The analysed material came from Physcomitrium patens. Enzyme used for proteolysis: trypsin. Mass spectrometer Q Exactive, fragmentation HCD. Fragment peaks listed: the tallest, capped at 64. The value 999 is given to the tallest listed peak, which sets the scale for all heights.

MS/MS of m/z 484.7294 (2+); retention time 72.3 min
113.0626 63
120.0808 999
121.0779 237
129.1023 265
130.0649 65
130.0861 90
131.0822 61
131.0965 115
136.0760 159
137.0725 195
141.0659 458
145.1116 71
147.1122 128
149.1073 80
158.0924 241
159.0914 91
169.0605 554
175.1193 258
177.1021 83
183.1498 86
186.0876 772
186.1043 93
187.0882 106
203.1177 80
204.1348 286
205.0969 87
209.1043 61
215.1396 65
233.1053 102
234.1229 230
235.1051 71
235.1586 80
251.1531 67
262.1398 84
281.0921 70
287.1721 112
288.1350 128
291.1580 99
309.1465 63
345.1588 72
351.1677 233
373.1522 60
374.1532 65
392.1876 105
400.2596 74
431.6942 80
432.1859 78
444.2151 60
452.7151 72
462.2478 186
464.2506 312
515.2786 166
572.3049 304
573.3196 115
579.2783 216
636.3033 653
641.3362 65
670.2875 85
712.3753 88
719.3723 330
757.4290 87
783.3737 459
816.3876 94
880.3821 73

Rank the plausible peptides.
ANFGDLM[+15.9949]GK
Match confidence: firm, 99%

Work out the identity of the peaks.
y1 at 147.1122 | y2 at 204.1348 | y3 at 351.1677 | y4 at 464.2506 | y5 at 579.2783 | y6 at 636.3033 | y7 at 783.3737 | y7++ at 392.1876 | b2 at 186.0876 | y1-H2O at 129.1023 | y1-NH3 at 130.0861 | y3-CH4SO at 287.1721 | y5-CH4SO at 515.2786 | y6-CH4SO at 572.3049 | y7-CH4SO at 719.3723 | y8-NH3 at 880.3821 | b2-NH3 at 169.0605 | b4-NH3 at 373.1522 | a2 at 158.0924 | internal FG-CO at 177.1021 | internal FG at 205.0969 | F immonium at 120.0808

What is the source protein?
Uncharacterized protein (LOC112272658, A0A2K1IX92), residues 169 to 177.